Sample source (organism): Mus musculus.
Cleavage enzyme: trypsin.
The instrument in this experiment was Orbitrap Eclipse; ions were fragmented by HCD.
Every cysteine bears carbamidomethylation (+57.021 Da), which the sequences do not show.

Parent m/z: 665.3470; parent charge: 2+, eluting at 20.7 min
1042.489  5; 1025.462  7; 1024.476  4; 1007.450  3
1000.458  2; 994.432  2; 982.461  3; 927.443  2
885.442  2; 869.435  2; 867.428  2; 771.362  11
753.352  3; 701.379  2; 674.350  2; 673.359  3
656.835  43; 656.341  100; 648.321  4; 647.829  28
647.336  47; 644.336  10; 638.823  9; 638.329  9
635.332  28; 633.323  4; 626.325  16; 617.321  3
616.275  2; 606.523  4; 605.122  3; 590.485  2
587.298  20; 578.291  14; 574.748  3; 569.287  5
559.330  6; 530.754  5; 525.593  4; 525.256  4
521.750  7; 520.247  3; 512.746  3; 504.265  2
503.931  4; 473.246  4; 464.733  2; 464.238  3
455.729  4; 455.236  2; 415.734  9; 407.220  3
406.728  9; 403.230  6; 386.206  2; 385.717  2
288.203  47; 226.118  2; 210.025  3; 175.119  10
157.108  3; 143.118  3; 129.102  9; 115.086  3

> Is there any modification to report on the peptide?
No, none.

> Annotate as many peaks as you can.
y1 (175.119), y2 (288.203), y3 (403.230), y4 (559.330), y5 (674.350), y6²⁺ (415.734), y7²⁺ (473.246), b6 (656.341), b7 (771.362), b8²⁺ (464.238), b9 (1042.489), b9²⁺ (521.750), b10²⁺ (578.291), y1-H2O (157.108), y3-NH3 (386.206), y6-H2O²⁺ (406.728), y6-NH3²⁺ (407.220), y7-NH3²⁺ (464.733), b6-H2O (638.329), b7-H2O (753.352), b8-H2O²⁺ (455.236), b9-H2O (1024.476), b9-NH3 (1025.462), b9-H2O²⁺ (512.746), b10-H2O²⁺ (569.287), a2 (115.086), p-NH3²⁺ (656.835)

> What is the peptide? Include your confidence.
#1 AALEDRDRDLR - 99%

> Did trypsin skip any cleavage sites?
Yes, 2: after R6 and R8.